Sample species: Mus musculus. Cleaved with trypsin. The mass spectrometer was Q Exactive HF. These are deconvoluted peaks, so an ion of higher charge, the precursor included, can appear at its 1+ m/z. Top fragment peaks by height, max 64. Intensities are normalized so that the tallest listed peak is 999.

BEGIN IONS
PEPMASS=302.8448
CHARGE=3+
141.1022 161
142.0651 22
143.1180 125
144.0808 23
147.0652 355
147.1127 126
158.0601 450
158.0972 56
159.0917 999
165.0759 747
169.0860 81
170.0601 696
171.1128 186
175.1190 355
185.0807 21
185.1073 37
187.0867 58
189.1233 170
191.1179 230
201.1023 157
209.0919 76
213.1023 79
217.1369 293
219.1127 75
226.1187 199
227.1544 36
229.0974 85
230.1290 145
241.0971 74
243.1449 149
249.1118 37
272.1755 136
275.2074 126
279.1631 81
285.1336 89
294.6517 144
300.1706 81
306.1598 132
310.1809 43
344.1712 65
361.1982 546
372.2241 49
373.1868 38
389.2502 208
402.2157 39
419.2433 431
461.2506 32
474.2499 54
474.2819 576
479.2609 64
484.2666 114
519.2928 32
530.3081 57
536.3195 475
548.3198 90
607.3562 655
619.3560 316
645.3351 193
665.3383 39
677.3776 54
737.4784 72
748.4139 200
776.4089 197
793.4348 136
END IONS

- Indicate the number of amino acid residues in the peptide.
  7 amino acid residues.

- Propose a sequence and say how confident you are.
  IWAFNKK - high

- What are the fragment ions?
  Imm-W: 159.09
y5: 607.36
y4: 536.32
y3: 389.25
y6-NH3: 776.41
y6: 793.43
a2: 272.18
y1: 147.11
y2: 275.21
b2: 300.17
y3-NH3: 372.22
y4-NH3: 519.29
int. AFNK: 461.25

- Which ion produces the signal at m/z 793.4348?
  m/z 793.4348 is assigned as y6, that is, the last 6 residues (WAFNKK), charge 1+.

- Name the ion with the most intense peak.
  Peak m/z 159.0917 -> Imm-W: the immonium ion of tryptophan.

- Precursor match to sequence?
  Theoretical m/z = 302.8447, thus error = +0.3 ppm.